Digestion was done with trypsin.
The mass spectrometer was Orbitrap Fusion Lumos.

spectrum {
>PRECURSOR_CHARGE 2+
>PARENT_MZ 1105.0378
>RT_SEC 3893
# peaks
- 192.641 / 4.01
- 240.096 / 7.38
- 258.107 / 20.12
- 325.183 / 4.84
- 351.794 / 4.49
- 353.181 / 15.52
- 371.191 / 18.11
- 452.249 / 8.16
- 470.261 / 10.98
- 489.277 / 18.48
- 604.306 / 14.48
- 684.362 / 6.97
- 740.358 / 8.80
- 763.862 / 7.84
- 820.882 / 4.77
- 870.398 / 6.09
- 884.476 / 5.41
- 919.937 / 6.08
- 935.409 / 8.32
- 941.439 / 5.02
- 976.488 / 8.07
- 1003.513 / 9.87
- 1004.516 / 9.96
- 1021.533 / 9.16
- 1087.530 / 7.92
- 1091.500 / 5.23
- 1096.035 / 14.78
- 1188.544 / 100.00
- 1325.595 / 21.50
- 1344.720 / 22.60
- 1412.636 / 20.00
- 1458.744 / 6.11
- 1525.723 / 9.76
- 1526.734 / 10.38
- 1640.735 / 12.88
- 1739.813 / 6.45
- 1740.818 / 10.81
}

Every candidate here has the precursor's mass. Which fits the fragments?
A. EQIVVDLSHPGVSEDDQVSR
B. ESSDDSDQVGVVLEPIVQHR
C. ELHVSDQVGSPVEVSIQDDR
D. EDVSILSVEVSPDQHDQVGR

Choice A, EQIVVDLSHPGVSEDDQVSR.

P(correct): 99%
Fragment assignments: {"240.096": "b2-H2O", "258.107": "b2", "353.181": "b3-H2O", "371.191": "b3", "452.249": "b4-H2O", "470.261": "b4", "489.277": "y4", "604.306": "y5", "684.362": "b6", "820.882": "y15(2+)", "870.398": "y16(2+)", "884.476": "b8", "919.937": "y17(2+)", "935.409": "y8", "976.488": "y18(2+)", "1003.513": "b9-H2O", "1004.516": "b9-NH3", "1021.533": "b9", "1091.500": "y10", "1096.035": "prec-H2O(2+)", "1188.544": "y11", "1325.595": "y12", "1412.636": "y13", "1525.723": "y14", "1526.734": "y14 M+1", "1640.735": "y15", "1739.813": "y16", "1740.818": "y16 M+1"}